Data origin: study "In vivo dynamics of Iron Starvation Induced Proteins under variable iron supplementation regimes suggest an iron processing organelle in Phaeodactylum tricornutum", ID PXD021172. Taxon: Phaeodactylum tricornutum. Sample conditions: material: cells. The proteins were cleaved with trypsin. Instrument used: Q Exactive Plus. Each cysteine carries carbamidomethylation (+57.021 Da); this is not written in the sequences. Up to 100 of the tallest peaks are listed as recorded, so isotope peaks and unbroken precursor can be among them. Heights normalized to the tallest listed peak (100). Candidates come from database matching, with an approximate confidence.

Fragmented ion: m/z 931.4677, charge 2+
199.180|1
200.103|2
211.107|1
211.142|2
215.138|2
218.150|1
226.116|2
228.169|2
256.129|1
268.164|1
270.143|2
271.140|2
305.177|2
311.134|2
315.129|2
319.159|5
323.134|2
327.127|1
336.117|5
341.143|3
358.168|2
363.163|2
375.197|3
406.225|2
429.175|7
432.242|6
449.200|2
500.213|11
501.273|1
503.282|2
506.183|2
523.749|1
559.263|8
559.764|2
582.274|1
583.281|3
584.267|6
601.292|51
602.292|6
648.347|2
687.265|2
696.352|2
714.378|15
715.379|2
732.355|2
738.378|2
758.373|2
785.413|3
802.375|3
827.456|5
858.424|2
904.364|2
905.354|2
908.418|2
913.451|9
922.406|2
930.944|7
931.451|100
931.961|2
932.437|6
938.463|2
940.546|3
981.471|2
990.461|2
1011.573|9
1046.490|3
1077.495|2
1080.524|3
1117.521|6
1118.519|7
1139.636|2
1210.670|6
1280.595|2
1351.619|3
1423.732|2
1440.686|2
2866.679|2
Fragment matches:
y3: 375.197
y5: 601.292
y6: 714.378
y7: 827.456
y8: 940.546
y9: 1011.573
y10: 1139.636
y11: 1210.670
b9: 922.406
y3-NH3: 358.168
y5-H2O: 583.281
y5-NH3: 584.267
y6-H2O: 696.352
b5-H2O: 506.183
b9-H2O: 904.364
b9-NH3: 905.354
QA internal: 200.103
LP internal: 211.142
AQA internal: 271.140
DQA internal: 315.129
PEN-H2O internal: 323.134
PEN internal: 341.143
y5 isotope: 602.292
y6 isotope: 715.379
Top hit: TGSYDQAQALLLPENNK
Match confidence: near certain
Mods: none | Elemental formula: C80H128N22O29 | Monoisotopic mass: 1860.9218 Da | Error: -0.5 ppm | Share of listed intensity explained: 34% | Bonds covered: 8 of 16 | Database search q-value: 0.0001 | Protein: Methyltransferase domain-containing protein (PTTT1_LOCUS41495, A0A8J9SFU0) | Organism: Phaeodactylum tricornutum | Precursor neutral mass: 1860.921 Da | Order taken from the database: T1-Q6, P13-E14, N15-K17